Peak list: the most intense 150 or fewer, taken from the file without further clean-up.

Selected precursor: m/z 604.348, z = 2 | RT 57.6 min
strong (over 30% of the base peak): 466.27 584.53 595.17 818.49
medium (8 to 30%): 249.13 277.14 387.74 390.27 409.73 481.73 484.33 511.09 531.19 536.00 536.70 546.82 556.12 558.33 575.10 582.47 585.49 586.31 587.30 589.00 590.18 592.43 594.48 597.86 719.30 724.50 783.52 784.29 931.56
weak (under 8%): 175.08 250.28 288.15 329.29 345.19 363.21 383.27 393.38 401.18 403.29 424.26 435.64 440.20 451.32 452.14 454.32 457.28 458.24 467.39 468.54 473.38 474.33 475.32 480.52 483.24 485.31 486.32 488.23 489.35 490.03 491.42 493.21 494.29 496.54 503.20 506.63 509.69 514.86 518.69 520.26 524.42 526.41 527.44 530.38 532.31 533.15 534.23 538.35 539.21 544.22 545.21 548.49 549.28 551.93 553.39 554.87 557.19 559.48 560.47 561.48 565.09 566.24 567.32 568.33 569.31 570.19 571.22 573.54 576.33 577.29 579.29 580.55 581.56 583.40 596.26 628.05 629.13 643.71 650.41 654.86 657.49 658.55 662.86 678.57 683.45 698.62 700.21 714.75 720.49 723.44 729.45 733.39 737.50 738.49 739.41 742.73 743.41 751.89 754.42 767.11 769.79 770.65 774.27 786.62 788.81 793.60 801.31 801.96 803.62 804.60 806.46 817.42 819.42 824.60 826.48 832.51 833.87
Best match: LYLPAAQYLR, very strong
Modified residues: none | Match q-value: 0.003 | Protein match: Alpha-glucan phosphorylase (BAE27_13410, A0A1E7YJX5) | Protein positions: 706-715 | Precursor neutral mass: 1206.681 Da
Peak identities:
| m/z | ion |
|---|---|
| 818.49 | y7 |
| 466.27 | y8++ |
| 595.17 | prec-H2O++ |
| 277.14 | b2 |
| 390.27 | b3 |
| 409.73 | y7++ |
| 249.13 | a2 |
| 931.56 | y8 |
| 558.33 | b5 |
| 451.32 | y3 |
| 819.42 | y7 isotope |
| 579.29 | y4 |
| 650.41 | y5 |
| 288.15 | y2 |
| 175.08 | y1 |

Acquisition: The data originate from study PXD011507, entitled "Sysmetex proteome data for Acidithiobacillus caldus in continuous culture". Source organism: Acidithiobacillus caldus. Recorded for this sample: strain: DSM 8584; genome: GCF_000175575.2; setting: axenic continuous culture, 38 °C; medium: Mackintosh basal salt medium with 5 mM potassium tetrathionate, pH 2.0. Digestion protease: trypsin. Fragment spectra were generated by CID and measured on LTQ Orbitrap Elite. Expect fragment mass errors of up to 0.5 m/z.